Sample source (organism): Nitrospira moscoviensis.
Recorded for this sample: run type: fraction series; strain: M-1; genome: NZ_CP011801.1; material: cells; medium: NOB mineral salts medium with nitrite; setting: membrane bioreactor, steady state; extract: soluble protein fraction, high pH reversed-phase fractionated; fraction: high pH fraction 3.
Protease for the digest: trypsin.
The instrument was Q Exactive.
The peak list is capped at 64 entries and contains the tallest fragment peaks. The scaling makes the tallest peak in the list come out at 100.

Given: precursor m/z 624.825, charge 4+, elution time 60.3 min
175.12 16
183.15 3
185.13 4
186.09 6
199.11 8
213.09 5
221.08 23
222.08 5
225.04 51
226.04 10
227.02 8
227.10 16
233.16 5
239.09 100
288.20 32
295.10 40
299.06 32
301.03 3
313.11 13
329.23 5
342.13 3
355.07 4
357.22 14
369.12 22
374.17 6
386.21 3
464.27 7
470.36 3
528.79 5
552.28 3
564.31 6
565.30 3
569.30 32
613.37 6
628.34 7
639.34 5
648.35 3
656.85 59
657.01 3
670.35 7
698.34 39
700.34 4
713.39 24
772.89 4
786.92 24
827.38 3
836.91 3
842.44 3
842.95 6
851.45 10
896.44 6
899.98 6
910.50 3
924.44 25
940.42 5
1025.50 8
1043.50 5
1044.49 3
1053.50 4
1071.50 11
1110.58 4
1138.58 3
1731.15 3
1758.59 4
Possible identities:
#1 RTVPDEPEFIGQAEASRPVEIR | very high
Modifications: none
Formula: C108H174N32O36
Theoretical neutral mass: 2495.2769 Da
Explained intensity: 51%
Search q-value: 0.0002
Protein: RND efflux system, membrane fusion protein (NITMOv2_0024, A0A0K2G6A9)
Position in protein: 53-74
Taxon: Nitrospira moscoviensis
Observed mass: 2495.271 Da
What each peak is: 656.85 (y12++); 698.34 (b6); 288.20 (y2); 569.30 (b5); 924.44 (b8); 713.39 (y13++); 786.92 (y14++); 175.12 (y1); 227.10 (internal EP); 357.22 (b3); 1071.50 (b9); 851.45 (y15++); 199.11 (internal EP-CO); 670.35 (a6); 628.34 (y11++); 464.27 (y8++); 374.17 (internal PEF); 564.31 (y10++); 899.98 (y16++); 613.37 (y5); 186.09 (internal GQ); 842.95 (y15-H2O++ isotope); 528.79 (y9++); 329.23 (a3); 213.09 (internal PD); 1043.50 (a9); 1110.58 (y10-NH3); 1053.50 (b9-H2O); 342.13 (internal PDE); 842.44 (y15-H2O++); 910.50 (y8-NH3); 552.28 (b5-NH3)